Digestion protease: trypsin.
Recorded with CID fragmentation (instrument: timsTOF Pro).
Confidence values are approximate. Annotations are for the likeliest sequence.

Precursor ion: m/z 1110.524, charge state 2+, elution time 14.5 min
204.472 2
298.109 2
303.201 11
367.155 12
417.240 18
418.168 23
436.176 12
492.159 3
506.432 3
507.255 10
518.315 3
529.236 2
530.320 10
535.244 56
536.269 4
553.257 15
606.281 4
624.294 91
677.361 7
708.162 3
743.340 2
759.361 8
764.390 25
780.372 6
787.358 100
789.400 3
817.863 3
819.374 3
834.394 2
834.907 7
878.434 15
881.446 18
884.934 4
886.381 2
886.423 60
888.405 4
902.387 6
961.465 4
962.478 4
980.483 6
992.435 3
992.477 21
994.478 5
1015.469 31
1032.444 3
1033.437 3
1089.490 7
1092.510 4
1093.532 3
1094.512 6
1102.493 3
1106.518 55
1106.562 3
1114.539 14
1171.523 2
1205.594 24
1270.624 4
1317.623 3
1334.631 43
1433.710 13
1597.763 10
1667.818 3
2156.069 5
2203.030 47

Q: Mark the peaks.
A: {"y3 +VGK": 303.201, "y4 +N": 417.240, "y5 +L": 530.320, "y6 +M[Oxidation]": 677.361, "y7 +S": 764.390, "y8 +N": 878.434, "y9 +N": 992.477, "y10 +N": 1106.518, "y11 +V": 1205.594, "y12 +E": 1334.631, "y13 +V": 1433.710, "y15 +AY": 1667.818, "y15++": 834.394, "b4": 367.155, "b6 +SV": 553.257, "b7 +A": 624.294, "b8 +Y": 787.358, "b9 +V": 886.423, "b10 +E": 1015.469, "b11 +V": 1114.539, "y10-NH3": 1089.490, "y12-CH4SO": 1270.624, "b5-H2O": 436.176, "b6-H2O": 535.244, "b7-H2O": 606.281, "a8": 759.361}

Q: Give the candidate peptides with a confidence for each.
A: [Gln->pyro-Glu]-QGPTSVAYVEVNNNSM[Oxidation]LNVGK
Match probability: 99%
Lower-ranked matches: none in contention

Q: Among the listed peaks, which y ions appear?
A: y3, y4, y5, y6, y7, y8, y9, y10, y11, y12, y13 and y15.

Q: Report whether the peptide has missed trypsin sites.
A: There are none.

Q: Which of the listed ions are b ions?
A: b4, b6, b7, b8, b9, b10 and b11.